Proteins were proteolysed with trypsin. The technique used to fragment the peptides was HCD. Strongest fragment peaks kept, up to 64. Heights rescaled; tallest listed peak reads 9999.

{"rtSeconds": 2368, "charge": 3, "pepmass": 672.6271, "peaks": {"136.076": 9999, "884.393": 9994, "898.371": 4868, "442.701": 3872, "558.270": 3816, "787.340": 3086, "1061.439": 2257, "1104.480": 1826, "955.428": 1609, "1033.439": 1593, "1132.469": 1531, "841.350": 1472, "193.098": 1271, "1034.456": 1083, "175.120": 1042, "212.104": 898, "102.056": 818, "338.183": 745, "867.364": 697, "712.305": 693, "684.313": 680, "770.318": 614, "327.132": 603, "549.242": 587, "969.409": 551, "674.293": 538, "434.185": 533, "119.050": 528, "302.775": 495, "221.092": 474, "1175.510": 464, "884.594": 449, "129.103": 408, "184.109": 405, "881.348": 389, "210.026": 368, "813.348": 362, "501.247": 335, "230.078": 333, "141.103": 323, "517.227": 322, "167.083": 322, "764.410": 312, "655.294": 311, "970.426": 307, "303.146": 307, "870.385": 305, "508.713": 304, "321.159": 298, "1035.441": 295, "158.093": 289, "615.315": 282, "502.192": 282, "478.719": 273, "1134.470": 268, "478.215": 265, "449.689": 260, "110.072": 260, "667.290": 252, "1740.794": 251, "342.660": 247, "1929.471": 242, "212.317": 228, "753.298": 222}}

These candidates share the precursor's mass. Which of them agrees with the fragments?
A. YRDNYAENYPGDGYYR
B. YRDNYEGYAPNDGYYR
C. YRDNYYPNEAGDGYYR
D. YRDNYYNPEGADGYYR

Answer: B

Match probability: 99%
Identified fragments:
102.056	imm E
136.076	imm Y
158.093	y1-NH3
175.120	y1
184.109	int PN-CO
193.098	int GY-CO
212.104	int PN
221.092	int GY
230.078	int DN
303.146	b2-NH3
321.159	y2-NH3
327.132	int YY
338.183	y2
434.185	y7-NH3^2
442.701	y7^2
449.689	b7^2
478.215	y8^2
478.719	y8^2+i
501.247	y3
549.242	b4
558.270	y4
684.313	a5
712.305	b5
770.318	y6-NH3
787.340	y6
813.348	a6
841.350	b6
867.364	y7-NH3
881.348	b7-NH3
884.393	y7
898.371	b7
955.428	y8
1033.439	a8
1061.439	b8
1104.480	a9
1132.469	b9
1175.510	y10